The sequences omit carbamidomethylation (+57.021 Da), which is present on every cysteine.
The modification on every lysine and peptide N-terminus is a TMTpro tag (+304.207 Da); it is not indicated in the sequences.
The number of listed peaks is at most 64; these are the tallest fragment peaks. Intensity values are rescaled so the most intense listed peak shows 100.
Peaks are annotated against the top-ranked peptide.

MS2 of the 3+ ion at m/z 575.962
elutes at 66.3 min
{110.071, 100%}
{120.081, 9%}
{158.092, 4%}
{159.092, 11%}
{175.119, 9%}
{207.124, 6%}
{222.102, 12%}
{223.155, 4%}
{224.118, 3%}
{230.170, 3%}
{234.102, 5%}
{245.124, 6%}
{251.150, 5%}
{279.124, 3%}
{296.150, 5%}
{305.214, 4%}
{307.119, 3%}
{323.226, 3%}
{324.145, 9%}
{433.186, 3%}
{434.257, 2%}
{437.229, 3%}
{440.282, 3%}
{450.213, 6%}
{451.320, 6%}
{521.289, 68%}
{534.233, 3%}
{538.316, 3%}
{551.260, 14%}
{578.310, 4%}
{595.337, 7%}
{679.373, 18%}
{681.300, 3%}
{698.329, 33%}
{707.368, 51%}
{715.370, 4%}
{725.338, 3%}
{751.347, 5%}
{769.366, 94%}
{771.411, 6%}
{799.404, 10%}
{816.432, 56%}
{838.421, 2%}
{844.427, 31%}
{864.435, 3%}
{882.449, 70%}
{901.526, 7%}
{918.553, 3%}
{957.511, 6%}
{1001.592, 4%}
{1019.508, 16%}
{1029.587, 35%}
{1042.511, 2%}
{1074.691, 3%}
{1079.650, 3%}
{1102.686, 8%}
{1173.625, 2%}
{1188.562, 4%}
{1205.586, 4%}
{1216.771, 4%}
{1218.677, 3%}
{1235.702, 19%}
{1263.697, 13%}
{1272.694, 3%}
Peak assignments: imm. H = 110.071 | imm. F = 120.081 | y1-NH3 = 158.092 | imm. W = 159.092 | y1 = 175.119 | internal-HL-CO = 223.155 | y2-NH3 = 245.124 | internal-HL = 251.150 | internal-WH-CO = 296.150 | whole tag = 305.214 | internal-WH = 324.145 | y4-NH3 = 433.186 | internal-WHL = 437.229 | y4 = 450.213 | b2 = 521.289 | y5-NH3 = 534.233 | y5 = 551.260 | a3 = 679.373 | y6-NH3 = 681.300 | y6 = 698.329 | b3 = 707.368 | y7 = 769.366 | a4 = 816.432 | b4 = 844.427 | y8-H2O = 864.435 | y8 = 882.449 | b5 = 957.511 | y9 = 1019.508 | y10-NH3 = 1188.562 | y10 = 1205.586
Peptide call: TDWHLAFTGMSR
Estimated probability: 0.99
Modifications: only the fixed ones
Elemental formula: C71[13C]7H117N19[15N]2O21S
Share of listed intensity explained: 76%
Bonds covered: 8 of 11
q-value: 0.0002
Neutral mass: 1724.864 Da

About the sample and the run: Sample organism: Rattus norvegicus. Conditions of this sample: material: hippocampus; time: aged (70 weeks old at start); tmt mix: ethanol gavage and water gavage rats; fraction: 12. Protease: trypsin. Acquisition instrument: Q Exactive HF.